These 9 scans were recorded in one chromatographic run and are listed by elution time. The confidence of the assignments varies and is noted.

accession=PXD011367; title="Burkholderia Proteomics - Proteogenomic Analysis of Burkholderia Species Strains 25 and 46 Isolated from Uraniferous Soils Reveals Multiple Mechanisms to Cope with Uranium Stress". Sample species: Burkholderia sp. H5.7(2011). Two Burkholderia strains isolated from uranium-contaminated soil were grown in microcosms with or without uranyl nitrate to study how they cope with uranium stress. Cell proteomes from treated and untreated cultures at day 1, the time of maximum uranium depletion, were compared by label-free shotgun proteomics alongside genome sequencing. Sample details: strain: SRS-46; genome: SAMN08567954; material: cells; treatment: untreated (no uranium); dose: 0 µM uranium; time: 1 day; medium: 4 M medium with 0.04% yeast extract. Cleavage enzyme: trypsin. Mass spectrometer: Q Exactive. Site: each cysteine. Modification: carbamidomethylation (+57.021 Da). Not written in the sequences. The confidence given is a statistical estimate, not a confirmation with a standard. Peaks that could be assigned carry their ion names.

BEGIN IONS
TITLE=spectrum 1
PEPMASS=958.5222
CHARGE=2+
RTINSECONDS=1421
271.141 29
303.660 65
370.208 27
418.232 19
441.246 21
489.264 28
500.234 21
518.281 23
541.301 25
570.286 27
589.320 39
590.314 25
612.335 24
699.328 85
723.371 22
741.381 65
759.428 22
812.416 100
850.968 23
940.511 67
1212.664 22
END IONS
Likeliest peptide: unassigned

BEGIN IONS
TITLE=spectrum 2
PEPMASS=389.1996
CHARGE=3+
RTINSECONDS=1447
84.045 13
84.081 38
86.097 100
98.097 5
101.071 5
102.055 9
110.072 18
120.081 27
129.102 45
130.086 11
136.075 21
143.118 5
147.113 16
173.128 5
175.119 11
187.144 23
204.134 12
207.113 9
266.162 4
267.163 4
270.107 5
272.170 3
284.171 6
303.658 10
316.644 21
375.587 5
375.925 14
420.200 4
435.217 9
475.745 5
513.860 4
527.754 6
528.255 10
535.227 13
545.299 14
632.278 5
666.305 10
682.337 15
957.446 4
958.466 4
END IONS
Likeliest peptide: no confident match

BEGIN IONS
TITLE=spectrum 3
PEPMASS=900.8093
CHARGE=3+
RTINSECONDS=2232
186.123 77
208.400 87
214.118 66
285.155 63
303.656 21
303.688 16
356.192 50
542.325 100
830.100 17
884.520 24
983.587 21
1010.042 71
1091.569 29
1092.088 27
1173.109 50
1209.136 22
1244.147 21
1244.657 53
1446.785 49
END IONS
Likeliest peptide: none found

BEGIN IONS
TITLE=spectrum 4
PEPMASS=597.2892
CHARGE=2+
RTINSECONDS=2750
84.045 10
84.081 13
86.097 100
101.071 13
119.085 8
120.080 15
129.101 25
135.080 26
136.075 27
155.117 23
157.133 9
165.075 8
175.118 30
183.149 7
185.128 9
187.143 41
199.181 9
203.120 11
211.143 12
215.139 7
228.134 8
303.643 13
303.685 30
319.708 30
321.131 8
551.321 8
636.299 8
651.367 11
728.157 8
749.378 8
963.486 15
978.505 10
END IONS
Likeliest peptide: unassigned

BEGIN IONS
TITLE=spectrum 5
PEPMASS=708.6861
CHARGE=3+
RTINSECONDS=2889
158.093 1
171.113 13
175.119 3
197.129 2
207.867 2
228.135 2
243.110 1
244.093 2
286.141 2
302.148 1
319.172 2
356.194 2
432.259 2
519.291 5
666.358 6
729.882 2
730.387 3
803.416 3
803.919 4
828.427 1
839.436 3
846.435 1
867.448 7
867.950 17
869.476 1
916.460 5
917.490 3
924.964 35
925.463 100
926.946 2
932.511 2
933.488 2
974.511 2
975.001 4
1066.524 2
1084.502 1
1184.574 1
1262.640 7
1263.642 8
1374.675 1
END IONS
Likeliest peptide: not identified

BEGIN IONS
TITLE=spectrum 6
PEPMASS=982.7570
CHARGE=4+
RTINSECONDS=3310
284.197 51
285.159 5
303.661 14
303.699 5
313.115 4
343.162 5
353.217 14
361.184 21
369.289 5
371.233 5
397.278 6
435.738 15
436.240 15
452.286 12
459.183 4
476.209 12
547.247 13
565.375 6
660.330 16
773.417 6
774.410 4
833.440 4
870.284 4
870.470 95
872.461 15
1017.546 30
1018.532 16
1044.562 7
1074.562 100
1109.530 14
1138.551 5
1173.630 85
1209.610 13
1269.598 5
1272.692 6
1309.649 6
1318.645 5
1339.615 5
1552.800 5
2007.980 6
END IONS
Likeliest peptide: no reliable match

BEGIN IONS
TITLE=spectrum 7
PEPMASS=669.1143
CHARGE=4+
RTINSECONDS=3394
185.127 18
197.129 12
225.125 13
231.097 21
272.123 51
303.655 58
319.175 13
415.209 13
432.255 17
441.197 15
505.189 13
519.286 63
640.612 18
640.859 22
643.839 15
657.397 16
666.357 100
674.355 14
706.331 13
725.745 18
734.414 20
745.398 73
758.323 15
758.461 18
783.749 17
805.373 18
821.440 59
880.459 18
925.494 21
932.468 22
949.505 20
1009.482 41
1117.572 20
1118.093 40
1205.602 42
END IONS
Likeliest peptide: unknown

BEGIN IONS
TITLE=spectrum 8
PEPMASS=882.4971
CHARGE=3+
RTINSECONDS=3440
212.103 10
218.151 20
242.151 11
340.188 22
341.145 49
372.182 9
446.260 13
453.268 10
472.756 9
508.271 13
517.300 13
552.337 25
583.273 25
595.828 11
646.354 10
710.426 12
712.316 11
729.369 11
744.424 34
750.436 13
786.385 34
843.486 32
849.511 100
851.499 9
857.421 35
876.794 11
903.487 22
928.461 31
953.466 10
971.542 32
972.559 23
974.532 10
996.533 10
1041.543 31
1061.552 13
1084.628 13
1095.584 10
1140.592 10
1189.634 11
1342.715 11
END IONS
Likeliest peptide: unknown

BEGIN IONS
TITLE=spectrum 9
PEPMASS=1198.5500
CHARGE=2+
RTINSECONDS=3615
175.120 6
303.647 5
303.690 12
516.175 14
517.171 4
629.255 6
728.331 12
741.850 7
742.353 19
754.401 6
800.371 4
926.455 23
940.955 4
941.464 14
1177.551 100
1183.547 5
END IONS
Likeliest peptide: unknown